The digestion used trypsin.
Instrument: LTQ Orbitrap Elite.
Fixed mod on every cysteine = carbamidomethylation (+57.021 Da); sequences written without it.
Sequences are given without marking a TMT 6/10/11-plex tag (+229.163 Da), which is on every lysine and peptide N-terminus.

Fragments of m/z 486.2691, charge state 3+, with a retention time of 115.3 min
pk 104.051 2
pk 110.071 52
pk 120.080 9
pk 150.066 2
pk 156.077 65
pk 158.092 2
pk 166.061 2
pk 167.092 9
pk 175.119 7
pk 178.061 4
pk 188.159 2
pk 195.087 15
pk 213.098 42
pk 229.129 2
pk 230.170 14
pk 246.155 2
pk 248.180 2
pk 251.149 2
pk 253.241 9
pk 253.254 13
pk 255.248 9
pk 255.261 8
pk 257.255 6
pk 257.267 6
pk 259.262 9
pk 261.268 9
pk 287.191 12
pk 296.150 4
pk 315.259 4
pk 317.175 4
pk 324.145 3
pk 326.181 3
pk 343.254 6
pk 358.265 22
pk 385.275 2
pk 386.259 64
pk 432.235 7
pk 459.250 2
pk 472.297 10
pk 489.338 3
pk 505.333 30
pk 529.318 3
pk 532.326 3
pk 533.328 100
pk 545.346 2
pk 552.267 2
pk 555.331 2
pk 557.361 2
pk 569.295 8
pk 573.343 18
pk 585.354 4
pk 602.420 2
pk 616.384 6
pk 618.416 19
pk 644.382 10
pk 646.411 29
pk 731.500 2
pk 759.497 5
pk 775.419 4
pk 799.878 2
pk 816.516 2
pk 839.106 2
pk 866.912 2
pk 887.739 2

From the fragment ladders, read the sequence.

The uncharged mass of the precursor at m/z 486.2691 (3+) is 1455.785 Da.

y ladder from the C-terminus, baseline water + proton = 19.018:
y1 175.119: +156.101 = R
y2 246.155: +71.036 = A
y3 432.235: +186.080 = W
y4 569.295: +137.060 = H
From the final y ion to the full peptide (MH+): 887.50 = a gap, not read here

b-ion series, N-terminus onward, starting at 1.007 (a proton):
b1 343.254: +342.247 = L/I with the terminal +229.16
b2 472.297: +129.043 = E
b3 573.343: +101.046 = T
b4 644.382: +71.039 = A
b5 775.419: +131.037 = M

Joining the ladders at b 775.419 and y 569.295: 113.09 = L/I

Record: peptide LETAMIHWAR, matched; mass 1455.786 Da, calculated. Telling L from I takes more than these masses.

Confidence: 0.99
Peak annotations:
  175.119 y1
  246.155 y2
  432.235 y3
  569.295 y4
  343.254 b1
  472.297 b2
  573.343 b3
  644.382 b4
  775.419 b5
  158.092 y1-NH3
  229.129 y2-NH3
  552.267 y4-NH3
  555.331 b3-H2O
  315.259 a1
  545.346 a3
  616.384 a4
  104.051 imm(M)
  110.071 imm(H)
  230.170 whole tag